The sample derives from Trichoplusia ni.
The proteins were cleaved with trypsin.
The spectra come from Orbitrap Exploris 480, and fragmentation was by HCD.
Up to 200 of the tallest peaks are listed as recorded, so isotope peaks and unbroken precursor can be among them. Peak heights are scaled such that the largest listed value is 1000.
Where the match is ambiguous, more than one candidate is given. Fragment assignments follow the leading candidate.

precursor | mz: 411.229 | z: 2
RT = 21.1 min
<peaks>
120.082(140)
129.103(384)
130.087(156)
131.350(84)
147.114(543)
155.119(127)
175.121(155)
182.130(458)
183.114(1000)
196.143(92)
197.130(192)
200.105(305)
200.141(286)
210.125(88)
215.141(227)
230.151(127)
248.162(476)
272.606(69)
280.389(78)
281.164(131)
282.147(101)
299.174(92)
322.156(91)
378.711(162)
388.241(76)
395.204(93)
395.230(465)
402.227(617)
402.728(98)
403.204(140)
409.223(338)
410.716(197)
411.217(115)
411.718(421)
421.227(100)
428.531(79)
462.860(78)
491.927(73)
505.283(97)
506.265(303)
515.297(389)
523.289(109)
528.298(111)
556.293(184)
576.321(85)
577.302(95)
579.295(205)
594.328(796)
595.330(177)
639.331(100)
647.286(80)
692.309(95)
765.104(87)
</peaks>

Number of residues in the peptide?
Peptide length = 7 residues.

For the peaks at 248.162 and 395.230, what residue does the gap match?
The distance between the peaks is 147.068, which fits the residue mass of phenylalanine (F), 147.068.

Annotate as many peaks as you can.
147.114 -> y_1 +K | 248.162 -> y_2 +T | 395.230 -> y_3 +F | 523.289 -> y_4 +Q | 594.328 -> y_5 +A | 299.174 -> b_3 +QVA | 129.103 -> y_1-H2O | 130.087 -> y_1-NH3 | 230.151 -> y_2-H2O | 505.283 -> y_4-H2O | 506.265 -> y_4-NH3 | 576.321 -> y_5-H2O | 577.302 -> y_5-NH3 | 210.125 -> b_2-H2O | 281.164 -> b_3-H2O | 282.147 -> b_3-NH3 | 409.223 -> b_4-H2O | 556.293 -> b_5-H2O | 200.141 -> a_2 | 402.227 -> prec-H2O 2+ | 200.105 -> internal AQ | 120.082 -> Imm-F | 402.728 -> prec-H2O 2+ 13C | 595.330 -> y_5 13C

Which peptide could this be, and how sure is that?
* QVAQFTK (almost certain)

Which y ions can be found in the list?
y1, y2, y3, y4 and y5.

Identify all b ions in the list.
b3.

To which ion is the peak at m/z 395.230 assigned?
m/z 395.230 is assigned as y_3, that is, the last 3 residues (FTK), charge 1+.